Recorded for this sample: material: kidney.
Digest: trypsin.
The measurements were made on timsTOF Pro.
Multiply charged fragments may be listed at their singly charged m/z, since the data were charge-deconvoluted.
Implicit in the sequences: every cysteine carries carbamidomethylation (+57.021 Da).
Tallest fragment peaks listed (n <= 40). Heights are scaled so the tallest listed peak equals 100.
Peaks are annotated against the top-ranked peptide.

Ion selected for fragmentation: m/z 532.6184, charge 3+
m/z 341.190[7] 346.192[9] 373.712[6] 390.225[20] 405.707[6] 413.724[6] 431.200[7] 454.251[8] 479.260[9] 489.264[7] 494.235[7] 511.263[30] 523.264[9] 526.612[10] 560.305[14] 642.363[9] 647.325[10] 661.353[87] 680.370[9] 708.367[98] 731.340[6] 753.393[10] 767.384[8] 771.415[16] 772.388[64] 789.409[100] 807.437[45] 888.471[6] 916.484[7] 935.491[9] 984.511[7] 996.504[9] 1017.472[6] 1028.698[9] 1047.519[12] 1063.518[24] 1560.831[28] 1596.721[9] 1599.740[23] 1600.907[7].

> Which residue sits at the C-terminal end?
K (lysine).

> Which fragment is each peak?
{"489.264": "y4", "560.305": "y5 +A", "661.353": "y6 +T", "789.409": "y7 +Q", "888.471": "y8 +V", "494.235": "b4", "708.367": "b5 +K[hydroxyisobutyryl]", "807.437": "b6 +V", "935.491": "b7 +Q", "772.388": "y7-NH3", "680.370": "a5", "526.612": "precursor-H2O^3"}

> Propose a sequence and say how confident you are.
EHLNK[hydroxyisobutyryl]VQTANEVK (prob. 90%)